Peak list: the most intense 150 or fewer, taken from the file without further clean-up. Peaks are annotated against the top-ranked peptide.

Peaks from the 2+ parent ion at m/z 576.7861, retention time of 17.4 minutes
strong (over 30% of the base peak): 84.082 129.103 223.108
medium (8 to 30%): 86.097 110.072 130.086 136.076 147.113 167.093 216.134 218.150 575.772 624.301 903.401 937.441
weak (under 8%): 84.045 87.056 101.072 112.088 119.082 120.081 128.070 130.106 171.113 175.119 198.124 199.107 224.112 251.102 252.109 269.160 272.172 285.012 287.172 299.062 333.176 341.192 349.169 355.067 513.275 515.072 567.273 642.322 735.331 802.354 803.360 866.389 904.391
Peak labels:
147.113  y1 +K
218.150  y2 +A
333.176  y3 +D
567.273  y5 +SF
624.301  y6 +G
866.389  y8 +NQ
937.441  y9 +A
216.134  b2 +SK
287.172  b3 +A
129.103  y1-H2O
130.086  y1-NH3
735.331  y7-NH3
198.124  b2-H2O
199.107  b2-NH3
269.160  b3-H2O
84.045  immonium Q-NH3
84.082  immonium K-NH3
87.056  immonium N
101.072  immonium Q
120.081  immonium F
130.106  y1-H2O 13C
Best match: SKANQGSFDAK (99%)
Modified residues: none | Monoisotopic mass: 1151.5571 Da | Precursor mass error: +0.5 ppm | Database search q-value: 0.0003 | Measured neutral mass: 1151.558 Da | Residues the ladder does not order: S1-K2, N4-Q5, S7-F8

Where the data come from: The sample was taken from Arabidopsis thaliana. Proteolysis: trypsin. Spectra were acquired on Q Exactive.